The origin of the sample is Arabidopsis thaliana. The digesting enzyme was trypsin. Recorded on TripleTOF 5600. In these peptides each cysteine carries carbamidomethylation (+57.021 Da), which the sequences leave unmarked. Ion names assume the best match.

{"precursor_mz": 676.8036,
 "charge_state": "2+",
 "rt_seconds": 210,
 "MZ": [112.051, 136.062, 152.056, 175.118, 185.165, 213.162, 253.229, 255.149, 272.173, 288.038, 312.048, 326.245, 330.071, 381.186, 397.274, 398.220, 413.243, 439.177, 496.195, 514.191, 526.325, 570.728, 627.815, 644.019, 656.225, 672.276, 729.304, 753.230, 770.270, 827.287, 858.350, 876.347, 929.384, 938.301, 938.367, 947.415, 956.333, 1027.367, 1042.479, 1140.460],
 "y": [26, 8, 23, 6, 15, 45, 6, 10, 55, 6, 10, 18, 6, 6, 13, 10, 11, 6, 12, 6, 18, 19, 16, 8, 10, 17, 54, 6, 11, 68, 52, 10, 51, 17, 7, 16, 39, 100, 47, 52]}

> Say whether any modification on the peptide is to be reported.
Yes. To report: phosphorylation on S10.

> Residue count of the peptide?
Length: 12 residues.

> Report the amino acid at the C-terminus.
Arginine (R).

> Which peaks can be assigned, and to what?
ion	m/z
y1+	175.12
a2+	185.17
b2+	213.16
y2-NH3+	255.15
y2+	272.17
b3+	326.25
b4+	397.27
y4-H3PO4+	398.22
y3+	439.18
y4+	496.20
y9++	514.19
b5+	526.33
y10++	570.73
precursor-H3PO4++	627.82
y5+	656.23
y7-H3PO4+	729.30
y6-NH3+	753.23
y6+	770.27
y7+	827.29
y8-H3PO4+	858.35
y9-H3PO4+	929.38
y8+	956.33
y9+	1027.37
y10-H3PO4+	1042.48
y10+	1140.46

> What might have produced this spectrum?
VLIAEGNCGS(+79.97)PR
Confidence: 0.99
Also possible: none

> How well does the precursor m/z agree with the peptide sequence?
The calculated m/z is 676.8051, so the error is -2.1 ppm.

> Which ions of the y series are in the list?
y1, y2, y3, y4, y5, y6, y7, y8, y9 and y10.

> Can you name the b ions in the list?
b2, b3, b4 and b5.

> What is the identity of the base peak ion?
mz=1027.367; ion=y9+; description=the last 9 residues (AEGNCGSPR), charge 1+